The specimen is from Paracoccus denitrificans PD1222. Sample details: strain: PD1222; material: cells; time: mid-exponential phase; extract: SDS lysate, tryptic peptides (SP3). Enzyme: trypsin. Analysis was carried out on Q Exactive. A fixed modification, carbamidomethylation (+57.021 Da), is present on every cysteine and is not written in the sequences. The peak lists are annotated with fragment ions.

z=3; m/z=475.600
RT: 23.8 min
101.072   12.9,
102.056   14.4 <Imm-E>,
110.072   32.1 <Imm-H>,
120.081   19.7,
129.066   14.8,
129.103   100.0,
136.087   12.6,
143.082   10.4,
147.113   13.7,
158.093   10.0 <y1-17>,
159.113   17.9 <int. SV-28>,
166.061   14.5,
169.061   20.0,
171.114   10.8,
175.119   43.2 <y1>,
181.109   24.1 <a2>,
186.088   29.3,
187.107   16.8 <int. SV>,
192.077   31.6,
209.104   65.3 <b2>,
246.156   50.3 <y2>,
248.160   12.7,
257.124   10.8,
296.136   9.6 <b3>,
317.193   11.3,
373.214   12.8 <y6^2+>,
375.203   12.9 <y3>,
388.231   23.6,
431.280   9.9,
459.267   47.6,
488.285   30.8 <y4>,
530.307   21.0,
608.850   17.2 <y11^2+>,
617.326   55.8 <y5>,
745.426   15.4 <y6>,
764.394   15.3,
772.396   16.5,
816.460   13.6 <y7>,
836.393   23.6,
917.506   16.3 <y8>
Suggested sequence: AHSVLTAKEIEAR 99%
Modifications: none | Formula: C61H105N19O20 | Monoisotopic mass: 1423.7783 Da | Matched intensity: 49% | Protein's organism: Paracoccus denitrificans | Observed mass: 1423.778 Da | Order not fixed by the main ion series: A1-H2, V4-L5
Probable second peptide in the scan: M[Oxidation]KEFDQTAAAAAR/3 at m/z 475.90, with y3 317.193, y4 388.231, y5 459.267, y6 530.307